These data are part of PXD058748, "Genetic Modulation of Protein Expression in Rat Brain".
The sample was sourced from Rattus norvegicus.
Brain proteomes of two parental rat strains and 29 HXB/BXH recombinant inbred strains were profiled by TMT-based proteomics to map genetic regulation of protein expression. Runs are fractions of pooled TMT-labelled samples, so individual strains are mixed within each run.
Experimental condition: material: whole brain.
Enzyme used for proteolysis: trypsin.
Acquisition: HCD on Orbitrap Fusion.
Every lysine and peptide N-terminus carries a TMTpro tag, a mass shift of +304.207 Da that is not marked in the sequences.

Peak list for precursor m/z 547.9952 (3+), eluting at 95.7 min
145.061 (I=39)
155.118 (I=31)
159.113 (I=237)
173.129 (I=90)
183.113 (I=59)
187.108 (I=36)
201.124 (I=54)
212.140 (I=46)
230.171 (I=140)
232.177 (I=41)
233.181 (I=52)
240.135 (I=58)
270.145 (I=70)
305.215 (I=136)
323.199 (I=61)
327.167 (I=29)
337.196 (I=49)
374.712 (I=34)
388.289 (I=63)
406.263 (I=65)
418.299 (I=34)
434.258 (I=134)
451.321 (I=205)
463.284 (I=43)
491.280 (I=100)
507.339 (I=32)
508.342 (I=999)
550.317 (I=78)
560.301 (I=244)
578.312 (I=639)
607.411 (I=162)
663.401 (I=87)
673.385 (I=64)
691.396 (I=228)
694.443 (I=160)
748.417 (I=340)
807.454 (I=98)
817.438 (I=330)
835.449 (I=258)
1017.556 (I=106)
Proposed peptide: EGSLGSLSVGK (99%)
Modifications: only the fixed ones; Error: +2.6 ppm; Share of listed intensity explained: 87%; Bonds covered: 10 of 10; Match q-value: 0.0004; Protein's organism: Rattus norvegicus; Residues the ladder does not order: none
Fragment matches:
  145.06 internal GS
  159.11 internal SV-CO
  173.13 internal SL-CO
  183.11 internal SL-H2O
  187.11 internal SV
  201.12 internal SL
  305.22 cleaved tag
  406.26 a1
  434.26 b1
  451.32 y1
  463.28 a2
  491.28 b2
  508.34 y2
  550.32 a3
  560.30 b3-H2O
  578.31 b3
  607.41 y3
  663.40 a4
  673.39 b4-H2O
  691.40 b4
  694.44 y4
  748.42 b5
  807.45 a6
  817.44 b6-H2O
  835.45 b6
  1017.56 b8-H2O